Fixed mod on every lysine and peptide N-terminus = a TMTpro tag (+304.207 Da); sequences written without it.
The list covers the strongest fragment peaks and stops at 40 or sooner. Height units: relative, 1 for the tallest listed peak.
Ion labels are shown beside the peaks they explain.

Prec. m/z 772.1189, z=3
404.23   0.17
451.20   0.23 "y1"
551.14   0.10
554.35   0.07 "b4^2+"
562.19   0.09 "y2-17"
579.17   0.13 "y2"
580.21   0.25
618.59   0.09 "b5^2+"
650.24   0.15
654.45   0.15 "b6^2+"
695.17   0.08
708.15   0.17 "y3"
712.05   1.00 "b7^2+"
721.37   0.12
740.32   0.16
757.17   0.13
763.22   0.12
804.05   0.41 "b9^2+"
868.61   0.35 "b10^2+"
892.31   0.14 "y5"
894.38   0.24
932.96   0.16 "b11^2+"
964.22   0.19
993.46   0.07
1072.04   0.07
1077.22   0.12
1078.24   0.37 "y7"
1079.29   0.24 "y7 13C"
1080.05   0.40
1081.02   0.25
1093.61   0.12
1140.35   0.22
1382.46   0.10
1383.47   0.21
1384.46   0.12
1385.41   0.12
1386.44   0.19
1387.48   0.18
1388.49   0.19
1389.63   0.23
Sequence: KIEQEADLAEQK
Confidence: 99%
Modifications: only the fixed ones
Monoisotopic mass: 2313.3362 Da
Mass error: -0.6 ppm
Share of listed intensity explained: 45%
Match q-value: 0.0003
Precursor neutral mass: 2313.335 Da
Residues the ladder does not order: K1-Q4, L8-A9

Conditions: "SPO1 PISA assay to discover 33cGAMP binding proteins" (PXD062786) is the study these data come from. The sample originates from Bacillus phage SPO1. The study asks which proteins in Bacillus phage SPO1-infected cell lysate bind the bacterial immune signal 3′3′-cGAMP, as part of discovering the anti-CBASS protein Acb4. Lysates were incubated with buffer, 3′3′-cGAMP or 3′3′-cGG, heated across a temperature gradient, and the soluble proteins were compared by TMT-multiplexed proteome integral solubility alteration (PISA) proteomics. Protease: trypsin. Instrument: Orbitrap Eclipse (fragmentation by CID). Low-resolution MS/MS; allow 0.5 m/z on fragment masses.